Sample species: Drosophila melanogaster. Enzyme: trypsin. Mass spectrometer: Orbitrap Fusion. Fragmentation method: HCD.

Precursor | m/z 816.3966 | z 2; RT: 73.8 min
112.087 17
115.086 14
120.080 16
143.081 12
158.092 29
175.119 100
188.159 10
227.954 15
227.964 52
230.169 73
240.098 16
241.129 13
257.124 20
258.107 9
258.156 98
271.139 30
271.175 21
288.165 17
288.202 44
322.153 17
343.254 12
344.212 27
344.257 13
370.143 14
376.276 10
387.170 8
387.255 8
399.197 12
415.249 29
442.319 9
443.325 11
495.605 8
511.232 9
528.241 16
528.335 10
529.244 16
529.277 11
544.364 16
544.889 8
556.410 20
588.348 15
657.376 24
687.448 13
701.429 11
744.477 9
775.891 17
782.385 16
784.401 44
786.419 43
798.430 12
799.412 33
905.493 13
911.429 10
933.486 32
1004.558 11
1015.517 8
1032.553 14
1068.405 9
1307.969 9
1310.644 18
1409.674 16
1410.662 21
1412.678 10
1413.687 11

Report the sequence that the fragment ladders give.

Precursor neutral mass is 1630.779 Da (m/z 816.3966, charge state 2+).

For the b series, read from the N-terminus and start from a proton (1.007):
b1 344.212: +343.205 = N with the terminal +229.16
b2 415.249: +71.037 = A
b3 528.335: +113.086 = L/I
b4 657.376: +129.041 = E
b5 786.419: +129.043 = E
b6 933.486: +147.067 = F
b7 1032.553: +99.067 = V
b9 1310.644: +278.091 = maybe D + Y, or F + M, or M + M(+15.99); order not shown
Interval from the last b ion to the full peptide (MH+ less H2O): 303.13 = maybe M(+15.99) + R; order not shown

Partial sequence: [+229.1629]-NALEEFV[gap 278.091][gap 303.13]. Any L could be I.

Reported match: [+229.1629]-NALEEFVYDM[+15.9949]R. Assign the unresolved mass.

The gap of 278.091 is YD, calculated 278.090.
The gap of 303.13 is M[+15.9949]R, calculated 303.137.
The peptide's calculated mass is 1630.786 Da.

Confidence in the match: almost certain, 99%
Peak assignments: y1 175.12; y2 322.15; b1 344.21; b2 415.25; b3 528.34; b4 657.38; b5 786.42; b6 933.49; b7 1032.55; b9 1310.64; y1-NH3 158.09; y2-CH4SO 258.16; y6-CH4SO 782.39; y7-CH4SO 911.43; a2 387.26; a6 905.49; a7 1004.56; precursor-CH4SO++ 784.40; immonium R-NH3 112.09; immonium F 120.08; intact tag 230.17